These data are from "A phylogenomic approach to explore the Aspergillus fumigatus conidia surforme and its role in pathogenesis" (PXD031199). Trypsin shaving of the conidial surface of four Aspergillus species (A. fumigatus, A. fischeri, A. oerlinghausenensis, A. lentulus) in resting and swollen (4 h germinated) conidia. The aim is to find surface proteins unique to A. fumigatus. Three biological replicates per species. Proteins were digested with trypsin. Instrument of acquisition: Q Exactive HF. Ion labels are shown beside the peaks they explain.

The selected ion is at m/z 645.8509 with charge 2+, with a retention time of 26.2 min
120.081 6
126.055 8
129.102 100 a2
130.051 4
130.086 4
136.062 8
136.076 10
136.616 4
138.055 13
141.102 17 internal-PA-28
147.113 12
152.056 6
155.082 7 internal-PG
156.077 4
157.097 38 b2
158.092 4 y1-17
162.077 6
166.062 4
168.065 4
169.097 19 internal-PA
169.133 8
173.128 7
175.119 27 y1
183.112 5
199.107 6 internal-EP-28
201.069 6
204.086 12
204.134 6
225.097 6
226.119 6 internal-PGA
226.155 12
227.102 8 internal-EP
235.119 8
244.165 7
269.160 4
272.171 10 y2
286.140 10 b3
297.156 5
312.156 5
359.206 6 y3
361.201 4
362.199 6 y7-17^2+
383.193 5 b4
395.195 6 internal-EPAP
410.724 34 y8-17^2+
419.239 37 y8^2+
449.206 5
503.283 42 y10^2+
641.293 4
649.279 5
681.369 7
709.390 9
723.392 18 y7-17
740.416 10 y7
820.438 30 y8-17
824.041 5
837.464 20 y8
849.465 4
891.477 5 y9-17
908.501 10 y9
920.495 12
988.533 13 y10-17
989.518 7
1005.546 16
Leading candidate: GVEPAPPGARSPR
Probability: 0.99
Modifications: none
Theoretical neutral mass: 1289.6840 Da
Mass error: +2.5 ppm
Share of listed intensity explained: 66%
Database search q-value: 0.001
Neutral mass: 1289.687 Da
Order taken from the database: G1-V2, P7-R10